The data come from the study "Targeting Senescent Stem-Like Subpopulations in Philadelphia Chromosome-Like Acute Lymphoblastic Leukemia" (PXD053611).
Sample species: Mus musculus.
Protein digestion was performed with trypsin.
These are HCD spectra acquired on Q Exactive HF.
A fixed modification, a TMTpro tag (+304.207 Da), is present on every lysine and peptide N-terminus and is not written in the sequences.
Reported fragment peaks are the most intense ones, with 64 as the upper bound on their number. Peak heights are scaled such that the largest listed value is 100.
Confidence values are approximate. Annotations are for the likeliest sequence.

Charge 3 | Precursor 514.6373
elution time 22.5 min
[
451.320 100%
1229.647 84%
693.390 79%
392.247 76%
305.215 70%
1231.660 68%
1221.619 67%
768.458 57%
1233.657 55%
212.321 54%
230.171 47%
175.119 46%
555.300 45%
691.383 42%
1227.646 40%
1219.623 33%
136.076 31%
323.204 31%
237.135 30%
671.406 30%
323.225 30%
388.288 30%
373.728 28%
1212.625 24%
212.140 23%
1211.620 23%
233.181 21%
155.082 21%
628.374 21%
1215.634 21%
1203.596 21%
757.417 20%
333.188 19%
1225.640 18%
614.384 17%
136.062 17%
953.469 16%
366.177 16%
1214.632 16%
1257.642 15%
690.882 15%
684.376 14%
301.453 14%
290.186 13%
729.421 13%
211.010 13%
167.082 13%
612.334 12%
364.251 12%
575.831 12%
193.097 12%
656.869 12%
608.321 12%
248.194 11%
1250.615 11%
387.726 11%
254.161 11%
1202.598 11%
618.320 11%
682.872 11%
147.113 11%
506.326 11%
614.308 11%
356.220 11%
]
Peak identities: 451.320 -> y1; 614.384 -> y2; 671.406 -> y3; 768.458 -> y4; 575.831 -> y7(2+); 392.247 -> b1; 323.204 -> b3(2+); 387.726 -> b4(2+); 628.374 -> b3-NH3; 757.417 -> b4-NH3; 364.251 -> a1; 136.076 -> immonium Y; 305.215 -> cleaved tag
Peptide: SPREPGYK
Conf.: 99%
Also possible: nothing close
Formula: C57[13C]14H114N14[15N]4O19
Calculated mass: 1540.8859 Da
Mass error: +2.7 ppm
Matched intensity: 27%
From protein: Thyroid hormone receptor-associated protein 3 (Thrap3, Q569Z6)
Taxon: Mus musculus
Measured neutral mass: 1540.890 Da